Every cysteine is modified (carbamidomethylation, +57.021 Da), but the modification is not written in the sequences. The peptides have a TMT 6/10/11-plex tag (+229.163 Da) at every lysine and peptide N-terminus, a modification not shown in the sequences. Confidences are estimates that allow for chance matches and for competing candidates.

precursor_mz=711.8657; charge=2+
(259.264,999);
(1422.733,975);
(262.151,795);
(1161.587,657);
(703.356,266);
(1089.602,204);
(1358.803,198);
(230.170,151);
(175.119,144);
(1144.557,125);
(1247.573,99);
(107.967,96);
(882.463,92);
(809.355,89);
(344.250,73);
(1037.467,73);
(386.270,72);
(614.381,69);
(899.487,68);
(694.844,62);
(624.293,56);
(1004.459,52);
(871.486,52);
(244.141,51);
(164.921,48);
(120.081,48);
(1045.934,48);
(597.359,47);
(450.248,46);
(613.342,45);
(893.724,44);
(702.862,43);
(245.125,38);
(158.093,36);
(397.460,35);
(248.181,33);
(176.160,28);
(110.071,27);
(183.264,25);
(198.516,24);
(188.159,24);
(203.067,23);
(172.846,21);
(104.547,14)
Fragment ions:
- y1+ +R, 175.119
- y2+ +S, 262.151
- y7+, 809.355
- y9+ +VE, 1037.467
- b1+ +R, 386.270
- b3+ +VE, 614.381
- b6+ +GNN, 899.487
- b6++, 450.248
- b8+ +FD, 1161.587
- y1-NH3+, 158.093
- y2-H2O+, 244.141
- y2-NH3+, 245.125
- b3-NH3+, 597.359
- b6-NH3+, 882.463
- b8-NH3+, 1144.557
- precursor-H2O++, 702.862
- precursor-NH3++, 703.356
- precursor+, 1422.733
- int(DS), 203.067
- imm F, 120.081
- intact tag, 230.170
Top hit: RVEGNNFDSR
Probability: 99%
Calculated mass: 1421.7214 Da
Precursor error: -3.2 ppm
Cleavages seen: 5 of 9
Source protein: Protein translocase subunit SecA (secA, P28366)
Measured neutral mass: 1421.717 Da

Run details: Taxon: Bacillus subtilis PY79. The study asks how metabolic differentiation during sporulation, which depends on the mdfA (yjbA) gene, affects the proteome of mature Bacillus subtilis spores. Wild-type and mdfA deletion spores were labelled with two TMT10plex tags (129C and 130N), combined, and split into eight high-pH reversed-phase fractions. Recorded for this sample: strain: PY79; material: mature spores; extract: high pH reversed-phase peptide fraction; fraction: 2. The peptides result from digestion with trypsin. The mass spectrometer used for acquisition was Orbitrap Fusion.